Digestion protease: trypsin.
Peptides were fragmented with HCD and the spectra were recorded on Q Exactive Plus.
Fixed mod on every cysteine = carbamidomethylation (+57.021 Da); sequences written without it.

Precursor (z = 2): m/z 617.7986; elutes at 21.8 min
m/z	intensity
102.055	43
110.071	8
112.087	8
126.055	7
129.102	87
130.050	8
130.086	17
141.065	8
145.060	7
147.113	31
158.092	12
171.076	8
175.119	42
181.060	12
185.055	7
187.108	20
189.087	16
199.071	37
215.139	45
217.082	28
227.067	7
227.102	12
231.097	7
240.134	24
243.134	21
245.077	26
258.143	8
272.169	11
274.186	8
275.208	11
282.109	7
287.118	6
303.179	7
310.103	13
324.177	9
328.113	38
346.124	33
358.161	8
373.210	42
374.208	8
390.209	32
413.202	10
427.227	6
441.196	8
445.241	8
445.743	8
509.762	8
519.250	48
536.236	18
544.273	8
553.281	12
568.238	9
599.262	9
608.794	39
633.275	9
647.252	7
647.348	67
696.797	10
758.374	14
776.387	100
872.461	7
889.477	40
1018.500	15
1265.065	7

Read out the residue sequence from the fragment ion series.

For the precursor at m/z 617.7986 in charge state 2+, the neutral mass is 1233.583 Da.

y series, reading in from the C-terminus, initial value water plus a proton (19.018):
y1 175.119: +156.101 = R
y2 303.179: +128.060 = Q
y3 390.209: +87.030 = S
y4 519.250: +129.041 = E
y5 647.348: +128.098 = K
y6 776.387: +129.039 = E
y7 889.477: +113.090 = L/I
MH+ minus the last y ion: 345.11 = residues left unassigned

The b series goes from the N-terminus, and its starting value is a proton (1.007):
b2 217.082: +216.075 = possibly D + T, or E + S (order not shown)
b3 346.124: +129.042 = E

Putting the steps together: [216.075 Da]ELEKESQR. This is not a full sequence. L stands for leucine or isoleucine, which have the same mass.

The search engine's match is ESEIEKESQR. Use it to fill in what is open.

- ES: calculated 216.075, observed 216.075
The peptide's calculated mass is 1233.584 Da.

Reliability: 99%
Ions assigned:
mz,ion
102.055,a1+
112.087,immonium R-NH3
158.092,y1-NH3+
175.119,y1+
189.087,a2+
199.071,b2-H2O+
215.139,int(EI-CO)
217.082,b2+
240.134,int(EK-H2O)
243.134,int(EI)
258.143,int(EK)
303.179,y2+
324.177,y5++
328.113,b3-H2O+
346.124,b3+
390.209,y3+
441.196,b4-H2O+
445.241,y7++
445.743,y7++ iso1
509.762,y8++
519.250,y4+
544.273,y9-H2O++
553.281,y9++
608.794,p-H2O++
647.348,y5+
758.374,y6-H2O+
776.387,y6+
889.477,y7+